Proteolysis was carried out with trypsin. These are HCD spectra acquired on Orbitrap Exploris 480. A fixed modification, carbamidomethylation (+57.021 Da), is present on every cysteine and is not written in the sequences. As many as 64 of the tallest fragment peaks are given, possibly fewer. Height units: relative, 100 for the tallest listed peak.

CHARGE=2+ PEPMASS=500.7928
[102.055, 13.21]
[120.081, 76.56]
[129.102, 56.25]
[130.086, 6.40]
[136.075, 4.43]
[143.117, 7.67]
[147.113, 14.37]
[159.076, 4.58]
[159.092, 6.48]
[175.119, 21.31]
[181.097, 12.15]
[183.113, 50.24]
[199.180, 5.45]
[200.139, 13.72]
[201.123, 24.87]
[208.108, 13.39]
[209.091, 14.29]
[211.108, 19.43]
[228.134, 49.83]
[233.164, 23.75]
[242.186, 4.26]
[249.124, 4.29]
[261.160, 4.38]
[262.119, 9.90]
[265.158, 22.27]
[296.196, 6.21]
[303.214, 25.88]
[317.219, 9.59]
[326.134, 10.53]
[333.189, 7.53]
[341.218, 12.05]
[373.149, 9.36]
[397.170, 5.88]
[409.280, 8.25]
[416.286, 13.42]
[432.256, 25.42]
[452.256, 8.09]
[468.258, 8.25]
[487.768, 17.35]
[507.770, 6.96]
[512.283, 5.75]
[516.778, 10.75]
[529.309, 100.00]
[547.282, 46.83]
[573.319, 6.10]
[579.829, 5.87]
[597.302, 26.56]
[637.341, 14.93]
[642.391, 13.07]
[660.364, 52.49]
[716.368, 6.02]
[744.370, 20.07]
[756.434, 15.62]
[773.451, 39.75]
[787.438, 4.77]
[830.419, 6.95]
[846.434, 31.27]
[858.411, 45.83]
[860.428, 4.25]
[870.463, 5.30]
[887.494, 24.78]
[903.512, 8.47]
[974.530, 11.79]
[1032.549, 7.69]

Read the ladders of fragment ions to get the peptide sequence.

The precursor has m/z 500.7928 and charge 2+, which gives a neutral mass of 999.571 Da.

The y-ion series, read from the C-terminus, with a start of 19.018 (water plus a proton):
y1 175.119: +156.101 = R
y3 333.189: +158.070 = a gap, perhaps A + S, or G + T
y4 432.256: +99.067 = V
y5 547.282: +115.026 = D
y6 660.364: +113.082 = L/I
y7 773.451: +113.087 = L/I
y8 887.494: +114.043 = N
Whole peptide (MH+) minus the last y ion: 113.08 = L/I

We read the b series from the N-terminus, starting from a proton (1.007):
b2 228.134: +227.127 = a gap, perhaps A + R, or L/I + N, or Q + V
b3 341.218: +113.084 = L/I

Result: LNLLDV<gap 158.070>R, incomplete where a mass is shown. Mass does not tell L from I, so L stands for either.

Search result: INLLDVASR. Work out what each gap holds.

158.070 Da is AS, whose residues add up to 158.069.
Its calculated mass is 999.571 Da, and the precursor gives 999.571.

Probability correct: 0.99
Peak identities:
  175.119 y1
  200.139 a2
  211.108 b2-NH3
  228.134 b2
  333.189 y3
  341.218 b3
  432.256 y4
  547.282 y5
  660.364 y6
  773.451 y7
  870.463 y8-NH3
  887.494 y8
Likely also present: EVDAIKWEDVGLK (3+), giving y1 147.113, y3 317.219, y4 416.286, y7 846.434, y8 974.530